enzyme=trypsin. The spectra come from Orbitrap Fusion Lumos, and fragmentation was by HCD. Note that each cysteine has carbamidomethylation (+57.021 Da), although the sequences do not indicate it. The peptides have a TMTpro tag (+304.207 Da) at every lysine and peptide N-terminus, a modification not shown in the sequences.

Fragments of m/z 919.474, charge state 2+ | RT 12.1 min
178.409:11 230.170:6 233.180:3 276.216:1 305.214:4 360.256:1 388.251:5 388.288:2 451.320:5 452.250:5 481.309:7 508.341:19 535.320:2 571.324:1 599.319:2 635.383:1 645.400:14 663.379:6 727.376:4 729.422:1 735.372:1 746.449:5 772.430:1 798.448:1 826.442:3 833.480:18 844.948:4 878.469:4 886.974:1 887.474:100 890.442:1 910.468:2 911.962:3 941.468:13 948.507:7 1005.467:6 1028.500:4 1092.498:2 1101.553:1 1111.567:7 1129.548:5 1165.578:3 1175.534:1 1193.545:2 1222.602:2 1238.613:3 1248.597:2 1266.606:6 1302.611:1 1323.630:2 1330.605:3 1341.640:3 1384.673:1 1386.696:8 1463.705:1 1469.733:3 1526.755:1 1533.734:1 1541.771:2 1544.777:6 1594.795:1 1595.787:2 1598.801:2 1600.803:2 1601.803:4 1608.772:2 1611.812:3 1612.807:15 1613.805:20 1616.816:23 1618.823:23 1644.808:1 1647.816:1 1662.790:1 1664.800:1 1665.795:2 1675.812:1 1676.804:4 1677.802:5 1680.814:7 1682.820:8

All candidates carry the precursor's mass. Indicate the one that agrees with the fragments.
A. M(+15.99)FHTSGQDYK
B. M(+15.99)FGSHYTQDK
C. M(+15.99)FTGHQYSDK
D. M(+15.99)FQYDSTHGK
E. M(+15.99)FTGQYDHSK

D - M(+15.99)FQYDSTHGK.

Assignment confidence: 99%
Labelled peaks: 451.320 -> y1, 508.341 -> y2, 645.400 -> y3, 746.449 -> y4, 833.480 -> y5, 948.507 -> y6, 1111.567 -> y7, 1386.696 -> y9, 452.250 -> b1, 599.319 -> b2, 727.376 -> b3, 890.442 -> b4, 1005.467 -> b5, 1092.498 -> b6, 1193.545 -> b7, 1330.605 -> b8, 729.422 -> y4-NH3, 1222.602 -> y8-NH3, 535.320 -> b2-CH4SO, 663.379 -> b3-CH4SO, 826.442 -> b4-CH4SO, 941.468 -> b5-CH4SO, 1028.500 -> b6-CH4SO, 1129.548 -> b7-CH4SO, 1175.534 -> b7-H2O, 1266.606 -> b8-CH4SO, 1323.630 -> b9-CH4SO, 571.324 -> a2, 1302.611 -> a8, 887.474 -> precursor-CH4SO^2, 910.468 -> precursor-H2O^2, 305.214 -> cleaved tag